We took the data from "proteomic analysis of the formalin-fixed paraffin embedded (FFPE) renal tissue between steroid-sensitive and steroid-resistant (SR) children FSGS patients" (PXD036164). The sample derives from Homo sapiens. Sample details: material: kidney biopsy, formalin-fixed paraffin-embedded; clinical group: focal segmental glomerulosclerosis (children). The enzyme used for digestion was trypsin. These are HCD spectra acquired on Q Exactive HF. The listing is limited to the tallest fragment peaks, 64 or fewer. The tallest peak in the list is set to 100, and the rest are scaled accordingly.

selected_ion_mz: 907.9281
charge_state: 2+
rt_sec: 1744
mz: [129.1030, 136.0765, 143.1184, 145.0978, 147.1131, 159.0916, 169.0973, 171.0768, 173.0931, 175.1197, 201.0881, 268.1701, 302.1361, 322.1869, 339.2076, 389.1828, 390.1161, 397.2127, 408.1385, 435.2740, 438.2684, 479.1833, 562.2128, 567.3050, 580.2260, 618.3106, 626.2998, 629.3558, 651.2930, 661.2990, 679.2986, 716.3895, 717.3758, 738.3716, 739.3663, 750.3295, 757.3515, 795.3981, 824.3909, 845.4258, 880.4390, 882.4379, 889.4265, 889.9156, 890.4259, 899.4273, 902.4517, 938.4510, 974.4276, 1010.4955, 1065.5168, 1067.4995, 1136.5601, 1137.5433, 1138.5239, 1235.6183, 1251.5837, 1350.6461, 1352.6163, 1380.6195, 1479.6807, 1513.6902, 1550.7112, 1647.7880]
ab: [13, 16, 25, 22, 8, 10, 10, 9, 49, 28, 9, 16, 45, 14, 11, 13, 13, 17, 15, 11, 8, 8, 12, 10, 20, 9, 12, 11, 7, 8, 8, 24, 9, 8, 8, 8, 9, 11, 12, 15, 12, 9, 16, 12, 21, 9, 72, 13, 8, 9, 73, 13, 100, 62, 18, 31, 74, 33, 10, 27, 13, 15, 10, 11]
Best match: TAEYDVAYGESH(cam)LFR (90%)
Mods: carbamidomethylation on H12
Calculated monoisotopic mass: 1813.8271 Da
Explained intensity: 52%
Protein: Collagen alpha-1(VI) chain (COL6A1, P12109)
Position in protein: 991-1005
Taxon: Homo sapiens
Precursor neutral mass: 1813.842 Da
Order taken from the database: T1-A2
Identified fragments:
  175.1197 y1
  322.1869 y2
  435.2740 y3
  629.3558 y4
  716.3895 y5
  845.4258 y6
  902.4517 y7
  1065.5168 y8
  1136.5601 y9
  1235.6183 y10
  618.3106 y10(2+)
  1350.6461 y11
  1513.6902 y12
  757.3515 y12(2+)
  173.0931 b2
  302.1361 b3
  580.2260 b5
  679.2986 b6
  750.3295 b7
  562.2128 b5-H2O
  145.0978 a2
  201.0881 internal AE
  408.1385 internal EYD
  136.0765 Imm-Y